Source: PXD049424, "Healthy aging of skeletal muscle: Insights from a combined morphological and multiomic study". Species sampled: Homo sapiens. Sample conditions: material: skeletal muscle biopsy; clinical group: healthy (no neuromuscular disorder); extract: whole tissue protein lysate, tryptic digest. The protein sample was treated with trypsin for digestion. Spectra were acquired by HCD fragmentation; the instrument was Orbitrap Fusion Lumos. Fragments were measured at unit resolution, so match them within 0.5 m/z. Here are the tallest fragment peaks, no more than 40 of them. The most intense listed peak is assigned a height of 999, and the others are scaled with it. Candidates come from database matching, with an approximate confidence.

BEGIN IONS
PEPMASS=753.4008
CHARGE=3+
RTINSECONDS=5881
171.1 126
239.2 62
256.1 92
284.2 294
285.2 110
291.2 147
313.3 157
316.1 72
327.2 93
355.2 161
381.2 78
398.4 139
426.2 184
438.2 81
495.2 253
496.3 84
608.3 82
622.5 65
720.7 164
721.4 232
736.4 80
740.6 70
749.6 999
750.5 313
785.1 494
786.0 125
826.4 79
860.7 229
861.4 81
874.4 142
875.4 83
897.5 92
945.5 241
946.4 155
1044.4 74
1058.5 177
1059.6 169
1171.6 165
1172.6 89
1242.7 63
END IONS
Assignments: y3 +GSK at 291.2 | y4 +F at 438.2 | y5 +G at 495.2 | y6 +I at 608.3 | y8 +HE at 874.4 | y9 +A at 945.5 | y10 +L at 1058.5 | y11 +L at 1171.6 | y12 +A at 1242.7 | y14^2 +PT at 720.7 | y15^2 +G at 749.6 | y16^2 +A at 785.1 | y17^2 +C[Trioxidation] at 860.7 | y21^2 at 1044.4 | b2 +GL at 171.1 | b3 +I at 284.2 | b4 +A at 355.2 | b5 +A at 426.2 | b8^2 +IC[Trioxidation]A at 381.2 | b17^2 at 826.4 | y5-18^2 at 239.2 | y15-18^2 at 740.6 | b10-18 at 897.5 | a3 at 256.1 | a4 at 327.2 | y5 13C at 496.3 | y8 13C at 875.4 | y9 13C at 946.4 | y11 13C at 1172.6
Likeliest peptide: GLIAAIC[Trioxidation]AGPTALLAHEIGFGSK (prob. 90%)
Molecular formula: C100H164N26O31S
Mass error: +1.3 ppm
Protein match: Parkinson disease protein 7 (PARK7, Q99497)
Taxon: Homo sapiens
Observed mass: 2257.181 Da